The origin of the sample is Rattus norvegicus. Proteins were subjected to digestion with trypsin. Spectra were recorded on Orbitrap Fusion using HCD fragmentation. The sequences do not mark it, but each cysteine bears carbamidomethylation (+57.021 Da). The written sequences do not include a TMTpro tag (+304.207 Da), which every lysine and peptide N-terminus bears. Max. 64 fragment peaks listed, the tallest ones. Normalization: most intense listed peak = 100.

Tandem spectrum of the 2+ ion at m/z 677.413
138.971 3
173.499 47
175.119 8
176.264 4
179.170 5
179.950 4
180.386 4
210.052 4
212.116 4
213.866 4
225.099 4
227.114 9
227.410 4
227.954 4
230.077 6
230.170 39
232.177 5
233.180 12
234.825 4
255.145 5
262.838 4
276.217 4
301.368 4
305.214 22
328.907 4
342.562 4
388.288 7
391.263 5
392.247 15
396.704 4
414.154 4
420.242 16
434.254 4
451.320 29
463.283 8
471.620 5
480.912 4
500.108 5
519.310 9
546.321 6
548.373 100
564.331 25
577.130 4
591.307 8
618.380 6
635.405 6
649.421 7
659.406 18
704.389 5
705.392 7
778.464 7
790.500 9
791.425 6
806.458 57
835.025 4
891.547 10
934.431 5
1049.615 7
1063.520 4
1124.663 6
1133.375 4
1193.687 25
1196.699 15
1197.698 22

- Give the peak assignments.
  y1 at 451.320, y2 at 548.373, y4 at 790.500, y5 at 891.547, b1 at 392.247, b2 at 463.283, b3 at 564.331, b5 at 806.458, b3-H2O at 546.321, b4-H2O at 659.406, a5 at 778.464, tag ion at 305.214

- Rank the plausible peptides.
  1. SATIEPK	0.95

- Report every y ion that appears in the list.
  y1, y2, y4 and y5.